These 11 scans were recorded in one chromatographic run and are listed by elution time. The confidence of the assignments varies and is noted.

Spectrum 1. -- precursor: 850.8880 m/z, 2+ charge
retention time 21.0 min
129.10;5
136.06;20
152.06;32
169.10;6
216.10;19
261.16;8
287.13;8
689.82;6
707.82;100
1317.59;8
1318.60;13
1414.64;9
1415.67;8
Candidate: SQAPPESSAEGAEGAAGGK, 60%
Fragment assignments: 261.16: y3, 1317.59: y15, 1414.64: y16, 707.82: y16++, 216.10: b2, 287.13: b3, 129.10: y1-H2O, 169.10: internal AP, 1318.60: y15 M+1

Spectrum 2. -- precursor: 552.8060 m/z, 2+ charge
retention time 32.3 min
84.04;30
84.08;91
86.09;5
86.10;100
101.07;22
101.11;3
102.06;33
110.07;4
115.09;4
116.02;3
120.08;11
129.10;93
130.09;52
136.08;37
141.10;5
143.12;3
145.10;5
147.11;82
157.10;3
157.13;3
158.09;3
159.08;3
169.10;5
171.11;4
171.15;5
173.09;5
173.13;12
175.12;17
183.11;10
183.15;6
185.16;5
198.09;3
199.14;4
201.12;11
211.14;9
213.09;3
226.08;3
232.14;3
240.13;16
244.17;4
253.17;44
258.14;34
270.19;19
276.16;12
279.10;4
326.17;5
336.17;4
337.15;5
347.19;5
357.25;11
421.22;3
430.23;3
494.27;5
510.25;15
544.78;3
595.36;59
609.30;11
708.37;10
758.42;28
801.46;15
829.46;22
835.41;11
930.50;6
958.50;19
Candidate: LRPIDYAEK, 99%
Fragment assignments: 147.11: y1, 276.16: y2, 347.19: y3, 510.25: y4, 835.41: y7, 270.19: b2, 595.36: b5, 758.42: b6, 829.46: b7, 958.50: b8, 129.10: y1-H2O, 130.09: y1-NH3, 258.14: y2-H2O, 253.17: b2-NH3, 801.46: a7, 930.50: a8, 183.15: internal PI-CO, 211.14: internal PI, 279.10: internal DY, 326.17: internal PID, 84.04: E-H2O immonium, 84.08: K-NH3 immonium, 86.10: L/I immonium, 101.11: K immonium, 102.06: E immonium, 136.08: Y immonium

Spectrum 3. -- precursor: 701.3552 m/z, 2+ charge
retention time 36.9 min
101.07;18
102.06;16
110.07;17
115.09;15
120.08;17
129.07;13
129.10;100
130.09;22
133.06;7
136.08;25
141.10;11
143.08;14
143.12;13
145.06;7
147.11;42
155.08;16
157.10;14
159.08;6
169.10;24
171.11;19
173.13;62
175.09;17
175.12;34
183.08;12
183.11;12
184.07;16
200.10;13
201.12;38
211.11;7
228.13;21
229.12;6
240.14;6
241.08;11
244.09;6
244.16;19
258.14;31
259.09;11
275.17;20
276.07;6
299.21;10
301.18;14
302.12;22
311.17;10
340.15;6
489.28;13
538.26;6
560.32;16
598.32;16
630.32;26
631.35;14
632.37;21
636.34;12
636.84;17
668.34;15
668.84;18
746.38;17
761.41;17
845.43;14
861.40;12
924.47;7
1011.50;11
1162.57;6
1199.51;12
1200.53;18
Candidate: AAPGM(+15.99)IEEGLAAQK, 90%
Fragment assignments: 147.11: y1, 275.17: y2, 845.43: y8, 1162.57: y11, 630.32: y12++, 143.08: b2, 240.14: b3, 129.10: y1-H2O, 130.09: y1-NH3, 258.14: y2-NH3, 598.32: y12-CH4SO++, 115.09: a2, 101.07: Q immonium, 102.06: E immonium

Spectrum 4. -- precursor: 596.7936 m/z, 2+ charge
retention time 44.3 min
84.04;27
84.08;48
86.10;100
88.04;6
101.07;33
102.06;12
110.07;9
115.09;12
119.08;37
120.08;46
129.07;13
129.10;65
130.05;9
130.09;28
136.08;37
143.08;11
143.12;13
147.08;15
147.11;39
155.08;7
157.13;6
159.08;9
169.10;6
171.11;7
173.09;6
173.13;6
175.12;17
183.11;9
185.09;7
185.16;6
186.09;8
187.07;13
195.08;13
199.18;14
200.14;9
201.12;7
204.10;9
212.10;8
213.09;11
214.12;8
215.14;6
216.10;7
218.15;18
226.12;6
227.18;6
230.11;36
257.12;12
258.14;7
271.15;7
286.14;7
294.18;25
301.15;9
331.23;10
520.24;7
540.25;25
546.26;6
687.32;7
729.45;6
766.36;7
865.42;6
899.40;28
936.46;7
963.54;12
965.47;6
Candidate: GGRPGDFPDFK, 98%
Fragment assignments: 147.11: y1, 294.18: y2, 271.15: b3, 540.25: b6, 687.32: b7, 899.40: b9, 129.10: y1-H2O, 130.09: y1-NH3, 766.36: b8-H2O, 84.08: K-NH3 immonium, 88.04: D immonium, 120.08: F immonium
Likely interfering peptide: TQAYEGVIIAK/2 at m/z 596.83, with 218.15: y2, 230.11: b2, 301.15: b3, 331.23: y3, 729.45: y7, 963.54: y9

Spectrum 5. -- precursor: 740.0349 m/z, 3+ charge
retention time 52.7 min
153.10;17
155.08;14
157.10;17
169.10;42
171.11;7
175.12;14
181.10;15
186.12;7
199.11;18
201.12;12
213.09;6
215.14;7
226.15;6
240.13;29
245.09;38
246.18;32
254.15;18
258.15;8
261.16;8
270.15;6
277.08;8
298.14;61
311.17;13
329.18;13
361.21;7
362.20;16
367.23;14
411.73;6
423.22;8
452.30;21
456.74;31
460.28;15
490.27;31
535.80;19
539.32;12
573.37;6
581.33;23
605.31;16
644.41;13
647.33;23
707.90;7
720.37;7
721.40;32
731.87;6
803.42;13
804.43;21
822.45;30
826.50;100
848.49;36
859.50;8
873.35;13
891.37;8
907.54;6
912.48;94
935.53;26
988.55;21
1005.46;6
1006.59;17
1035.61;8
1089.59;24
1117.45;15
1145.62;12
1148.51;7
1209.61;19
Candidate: EKATSDDGSIGSPM(+15.99)PGVIVDVK, 90%
Fragment assignments: 246.18: y2, 361.21: y3, 460.28: y4, 573.37: y5, 826.50: y8, 535.80: y10++, 707.90: y14++, 258.15: b2, 329.18: b3, 891.37: b9, 1148.51: b12, 1006.59: y10-CH4SO, 240.13: b2-H2O, 311.17: b3-H2O, 873.35: b9-H2O, 254.15: internal PGV, 367.23: internal PGVI, 581.33: internal PGVIVD

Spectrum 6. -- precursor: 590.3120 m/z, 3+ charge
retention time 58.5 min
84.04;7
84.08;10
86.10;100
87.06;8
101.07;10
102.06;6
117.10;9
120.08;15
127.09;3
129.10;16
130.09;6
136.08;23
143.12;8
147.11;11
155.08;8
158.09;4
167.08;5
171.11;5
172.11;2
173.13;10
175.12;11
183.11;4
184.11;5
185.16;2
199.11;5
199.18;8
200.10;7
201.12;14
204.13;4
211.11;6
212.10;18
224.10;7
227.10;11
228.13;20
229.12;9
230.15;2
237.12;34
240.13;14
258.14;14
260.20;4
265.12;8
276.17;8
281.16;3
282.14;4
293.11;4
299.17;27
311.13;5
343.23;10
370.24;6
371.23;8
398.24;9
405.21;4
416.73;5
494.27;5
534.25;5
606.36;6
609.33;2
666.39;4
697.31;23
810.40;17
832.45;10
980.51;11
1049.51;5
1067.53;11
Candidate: VQAVPNPGSSPEFAQLK, 99%
Fragment assignments: 147.11: y1, 260.20: y2, 230.15: y4++, 606.36: y5, 832.45: y7, 416.73: y7++, 228.13: b2, 299.17: b3, 398.24: b4, 609.33: b6, 129.10: y1-H2O, 130.09: y1-NH3, 370.24: y3-H2O, 371.23: y3-NH3, 211.11: b2-NH3, 281.16: b3-H2O, 282.14: b3-NH3, 84.04: E-H2O immonium, 84.08: K-NH3 immonium, 86.10: L/I immonium, 87.06: N immonium, 101.07: Q immonium, 102.06: E immonium, 120.08: F immonium
Likely interfering peptide: ISGLIYEETR/2 at m/z 590.81, with 175.12: y1, 201.12: b2, 258.14: b3, 276.17: y2, 405.21: y3, 534.25: y4, 697.31: y5, 810.40: y6, 980.51: y8, 1067.53: y9

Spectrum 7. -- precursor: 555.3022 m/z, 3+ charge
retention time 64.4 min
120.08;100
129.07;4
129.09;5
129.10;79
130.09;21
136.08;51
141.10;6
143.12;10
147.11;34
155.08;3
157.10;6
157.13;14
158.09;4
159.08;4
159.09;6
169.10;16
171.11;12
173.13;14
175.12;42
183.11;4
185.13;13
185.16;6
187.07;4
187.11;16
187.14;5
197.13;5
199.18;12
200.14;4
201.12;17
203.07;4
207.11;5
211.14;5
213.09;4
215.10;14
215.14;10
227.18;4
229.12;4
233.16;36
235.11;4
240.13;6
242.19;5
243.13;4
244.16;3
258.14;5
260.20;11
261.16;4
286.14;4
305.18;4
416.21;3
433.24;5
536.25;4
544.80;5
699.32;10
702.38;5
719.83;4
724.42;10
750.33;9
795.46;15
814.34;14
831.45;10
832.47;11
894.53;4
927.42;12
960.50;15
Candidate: FLSDLKEGDIIQSAK, 99%
Fragment assignments: 147.11: y1, 305.18: y3, 433.24: y4, 831.45: y8, 960.50: y9, 544.80: y10++, 702.38: y13++, 261.16: b2, 129.10: y1-H2O, 130.09: y1-NH3, 200.14: y2-H2O, 201.12: y2-NH3, 416.21: y4-NH3, 233.16: a2, 286.14: internal GDI, 120.08: F immonium
Likely interfering peptide: ALLDYMTER/2 at m/z 556.28, with 175.12: y1, 185.13: b2, 536.25: y4, 699.32: y5, 814.34: y6, 927.42: y7

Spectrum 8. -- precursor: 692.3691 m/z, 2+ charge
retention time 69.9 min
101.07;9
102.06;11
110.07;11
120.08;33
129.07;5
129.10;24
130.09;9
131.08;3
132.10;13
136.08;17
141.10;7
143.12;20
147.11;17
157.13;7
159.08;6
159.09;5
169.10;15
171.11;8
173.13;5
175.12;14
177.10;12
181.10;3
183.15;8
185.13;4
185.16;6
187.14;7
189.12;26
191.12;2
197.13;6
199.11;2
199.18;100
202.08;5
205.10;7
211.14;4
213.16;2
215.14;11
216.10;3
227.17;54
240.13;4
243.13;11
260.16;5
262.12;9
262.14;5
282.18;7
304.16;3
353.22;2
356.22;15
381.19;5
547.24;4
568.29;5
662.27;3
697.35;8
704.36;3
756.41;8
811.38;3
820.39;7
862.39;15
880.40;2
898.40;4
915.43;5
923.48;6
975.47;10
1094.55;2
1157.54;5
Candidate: LLELAM(+15.99)HVNSAGL, 99%
Fragment assignments: 132.10: y1, 189.12: y2, 260.16: y3, 915.43: y9, 227.17: b2, 356.22: b3, 171.11: y2-H2O, 898.40: y9-NH3, 199.18: a2, 216.10: internal SAG, 102.06: E immonium, 110.07: H immonium

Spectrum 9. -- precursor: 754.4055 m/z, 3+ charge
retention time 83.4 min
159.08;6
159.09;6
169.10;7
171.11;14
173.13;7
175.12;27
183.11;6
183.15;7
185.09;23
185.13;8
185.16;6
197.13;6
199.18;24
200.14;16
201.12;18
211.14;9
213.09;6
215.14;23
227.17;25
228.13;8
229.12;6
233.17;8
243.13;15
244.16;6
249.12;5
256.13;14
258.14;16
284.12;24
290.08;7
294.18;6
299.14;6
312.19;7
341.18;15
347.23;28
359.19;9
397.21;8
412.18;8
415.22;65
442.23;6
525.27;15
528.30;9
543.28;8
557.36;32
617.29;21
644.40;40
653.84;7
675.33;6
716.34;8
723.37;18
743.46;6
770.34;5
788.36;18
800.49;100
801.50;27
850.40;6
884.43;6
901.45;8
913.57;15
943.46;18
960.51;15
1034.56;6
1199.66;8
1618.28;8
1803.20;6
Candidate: SGITTTPGTFVDGNIGVSPITVK, 90%
Fragment assignments: 347.23: y3, 557.36: y5, 644.40: y6, 743.46: y7, 800.49: y8, 913.57: y9, 1199.66: y12, 258.14: b3, 359.19: b4, 341.18: b4-H2O, 442.23: b5-H2O, 543.28: b6-H2O, 256.13: internal TPG, 294.18: internal PIT-H2O, 312.19: internal PIT, 617.29: internal PGTFVD

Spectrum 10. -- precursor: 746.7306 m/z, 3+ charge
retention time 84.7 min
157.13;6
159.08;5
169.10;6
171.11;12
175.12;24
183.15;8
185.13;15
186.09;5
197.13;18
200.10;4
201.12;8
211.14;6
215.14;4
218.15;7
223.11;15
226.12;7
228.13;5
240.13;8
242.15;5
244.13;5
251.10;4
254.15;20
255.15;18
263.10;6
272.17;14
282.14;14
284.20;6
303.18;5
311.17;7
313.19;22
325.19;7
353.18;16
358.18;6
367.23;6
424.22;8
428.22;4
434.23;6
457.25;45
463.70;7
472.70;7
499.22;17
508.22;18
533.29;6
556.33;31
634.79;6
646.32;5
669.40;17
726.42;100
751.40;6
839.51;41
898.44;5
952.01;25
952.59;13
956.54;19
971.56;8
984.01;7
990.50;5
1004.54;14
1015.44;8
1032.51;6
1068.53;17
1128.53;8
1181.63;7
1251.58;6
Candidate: GTIPLM(+15.99)GHSM(+15.99)ASAILGLVGQPR, 90%
Fragment assignments: 175.12: y1, 272.17: y2, 457.25: y4, 556.33: y5, 669.40: y6, 726.42: y7, 839.51: y8, 952.59: y9, 159.08: b2, 1128.53: b11, 984.01: b20++, 255.15: y2-NH3, 254.15: b3-H2O, 634.79: b13-H2O++, 157.13: internal AI-CO, 171.11: internal LG, 183.15: internal IP-CO, 185.13: internal AI, 186.09: internal GQ, 197.13: internal TI-H2O, 211.14: internal IP, 215.14: internal TI, 226.12: internal QP, 284.20: internal ILG, 358.18: internal PLM(+15.99)

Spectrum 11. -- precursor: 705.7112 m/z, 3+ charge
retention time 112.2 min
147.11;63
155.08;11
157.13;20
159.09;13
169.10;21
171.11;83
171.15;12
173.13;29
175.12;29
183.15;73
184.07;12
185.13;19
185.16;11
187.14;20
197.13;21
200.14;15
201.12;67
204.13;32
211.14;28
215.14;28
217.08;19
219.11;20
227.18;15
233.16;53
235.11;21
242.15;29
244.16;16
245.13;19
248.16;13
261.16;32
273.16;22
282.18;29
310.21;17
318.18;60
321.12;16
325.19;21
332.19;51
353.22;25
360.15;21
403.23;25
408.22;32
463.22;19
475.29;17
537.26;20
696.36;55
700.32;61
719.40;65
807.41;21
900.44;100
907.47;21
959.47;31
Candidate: VAFLAPLAAM(+15.99)TLSLYEGFGK, 90%
Fragment assignments: 147.11: y1, 204.13: y2, 408.22: y4, 537.26: y5, 700.32: y6, 900.44: y8, 807.41: y15++, 171.11: b2, 318.18: b3, 282.18: internal LAP, 332.19: internal AFL, 353.22: internal APLA, 403.23: internal AFLA

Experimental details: The sample was sourced from Phaeocystis antarctica. The study examines how the Antarctic haptophyte Phaeocystis antarctica responds to a matrix of iron and vitamin B12 conditions, testing whether it requires B12. Cultures were analysed by label-free shotgun proteomics with proteogenomics, which detected a B12-independent methionine synthase fusion protein (MetE-fusion). Protease: trypsin. What were the spectra measured on? Q Exactive.